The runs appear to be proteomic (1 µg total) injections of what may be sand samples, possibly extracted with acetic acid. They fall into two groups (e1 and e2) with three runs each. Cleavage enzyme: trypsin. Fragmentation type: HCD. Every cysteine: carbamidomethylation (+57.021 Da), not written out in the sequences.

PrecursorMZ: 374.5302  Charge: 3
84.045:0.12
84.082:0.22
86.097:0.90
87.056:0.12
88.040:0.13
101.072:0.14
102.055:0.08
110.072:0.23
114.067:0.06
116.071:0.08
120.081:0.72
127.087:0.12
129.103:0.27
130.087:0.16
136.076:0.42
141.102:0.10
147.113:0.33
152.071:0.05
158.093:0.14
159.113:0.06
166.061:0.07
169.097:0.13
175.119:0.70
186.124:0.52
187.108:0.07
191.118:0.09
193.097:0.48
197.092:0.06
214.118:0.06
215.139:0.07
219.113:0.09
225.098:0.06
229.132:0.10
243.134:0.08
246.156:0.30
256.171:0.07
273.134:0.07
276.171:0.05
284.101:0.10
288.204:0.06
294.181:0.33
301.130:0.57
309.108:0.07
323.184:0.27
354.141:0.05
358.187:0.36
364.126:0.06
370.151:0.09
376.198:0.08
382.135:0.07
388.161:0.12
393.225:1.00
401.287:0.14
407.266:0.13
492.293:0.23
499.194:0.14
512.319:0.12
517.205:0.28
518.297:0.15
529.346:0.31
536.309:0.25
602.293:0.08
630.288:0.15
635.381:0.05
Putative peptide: YHSEIVFAR (99%)
Molecular formula: C52H76N14O14
Theoretical neutral mass: 1120.5665 Da
Mass error: +2.0 ppm
Cleavages seen: 7 of 8
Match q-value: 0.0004
Neutral mass: 1120.569 Da
Order taken from the database: Y1-H2
Identified fragments:
84.045:0.12 <imm(E-H2O)>
84.082:0.22 <unassigned>
86.097:0.90 <imm(L/I)>
87.056:0.12 <unassigned>
88.040:0.13 <unassigned>
101.072:0.14 <unassigned>
102.055:0.08 <imm(E)>
110.072:0.23 <imm(H)>
114.067:0.06 <unassigned>
116.071:0.08 <unassigned>
120.081:0.72 <imm(F)>
127.087:0.12 <unassigned>
129.103:0.27 <unassigned>
130.087:0.16 <unassigned>
136.076:0.42 <imm(Y)>
141.102:0.10 <unassigned>
147.113:0.33 <unassigned>
152.071:0.05 <unassigned>
158.093:0.14 <y1-NH3>
159.113:0.06 <unassigned>
166.061:0.07 <unassigned>
169.097:0.13 <unassigned>
175.119:0.70 <y1>
186.124:0.52 <unassigned>
187.108:0.07 <unassigned>
191.118:0.09 <int(FA-CO)>
193.097:0.48 <unassigned>
197.092:0.06 <unassigned>
214.118:0.06 <unassigned>
215.139:0.07 <int(EI-CO)>
219.113:0.09 <int(FA)>
225.098:0.06 <int(HS)>
229.132:0.10 <y2-NH3>
243.134:0.08 <int(EI)>
246.156:0.30 <y2>
256.171:0.07 <unassigned>
273.134:0.07 <a2>
276.171:0.05 <unassigned>
284.101:0.10 <unassigned>
288.204:0.06 <unassigned>
294.181:0.33 <unassigned>
301.130:0.57 <b2>
309.108:0.07 <unassigned>
323.184:0.27 <unassigned>
354.141:0.05 <int(HSE)>
358.187:0.36 <unassigned>
364.126:0.06 <unassigned>
370.151:0.09 <b3-H2O>
376.198:0.08 <y3-NH3>
382.135:0.07 <unassigned>
388.161:0.12 <b3>
393.225:1.00 <y3>
401.287:0.14 <unassigned>
407.266:0.13 <unassigned>
492.293:0.23 <y4>
499.194:0.14 <b4-H2O>
512.319:0.12 <unassigned>
517.205:0.28 <b4>
518.297:0.15 <unassigned>
529.346:0.31 <unassigned>
536.309:0.25 <unassigned>
602.293:0.08 <a5>
630.288:0.15 <b5>
635.381:0.05 <unassigned>